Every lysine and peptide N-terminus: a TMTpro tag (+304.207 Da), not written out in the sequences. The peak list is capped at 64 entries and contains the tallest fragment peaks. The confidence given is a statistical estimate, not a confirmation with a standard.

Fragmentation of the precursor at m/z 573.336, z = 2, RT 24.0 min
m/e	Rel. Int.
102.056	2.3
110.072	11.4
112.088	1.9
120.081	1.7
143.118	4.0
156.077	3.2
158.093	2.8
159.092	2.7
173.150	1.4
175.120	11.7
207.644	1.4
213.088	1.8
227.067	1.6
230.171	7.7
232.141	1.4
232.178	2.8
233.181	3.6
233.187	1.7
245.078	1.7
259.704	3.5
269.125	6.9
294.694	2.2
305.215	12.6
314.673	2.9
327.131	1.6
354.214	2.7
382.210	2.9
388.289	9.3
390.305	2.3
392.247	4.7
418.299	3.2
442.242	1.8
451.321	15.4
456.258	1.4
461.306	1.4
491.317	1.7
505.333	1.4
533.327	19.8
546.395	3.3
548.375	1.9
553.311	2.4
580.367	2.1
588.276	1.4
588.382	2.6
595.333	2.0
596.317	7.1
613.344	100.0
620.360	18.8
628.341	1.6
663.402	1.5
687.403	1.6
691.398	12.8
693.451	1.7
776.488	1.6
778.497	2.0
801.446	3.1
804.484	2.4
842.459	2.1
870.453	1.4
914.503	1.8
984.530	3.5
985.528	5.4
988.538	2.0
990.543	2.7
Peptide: IDPGNLGR
Probability correct: 0.99
Elemental formula: C43[13C]7H85N13[15N]2O15
Theoretical neutral mass: 1144.6525 Da
Backbone bonds with an ion: 6 of 7
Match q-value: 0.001
Source protein: Ubiquitin carboxyl-terminal hydrolase 2 (Usp2, O88623)
Protein's organism: Mus musculus
Measured neutral mass: 1144.657 Da
Peaks accounted for:
175.120  y1
232.141  y2
613.344  y6
418.299  b1
533.327  b2
687.403  b4
801.446  b5
158.093  y1-NH3
442.242  y4-NH3
596.317  y6-NH3
390.305  a1
505.333  a2
213.088  int DP
269.125  int PGN
382.210  int PGNL
112.088  imm. R-NH3
305.215  tag ion
Apparently also in the isolation window: SLDAIPDNHK (3+, m/z 573.33): y1 451.321, y2 588.382, b3 620.360, b4 691.398, b5 804.484, y5 914.503

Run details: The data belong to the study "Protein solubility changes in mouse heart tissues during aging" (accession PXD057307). The sample material stems from Mus musculus. The proteins underwent trypsin digestion. Instrument: Q Exactive HF, HCD.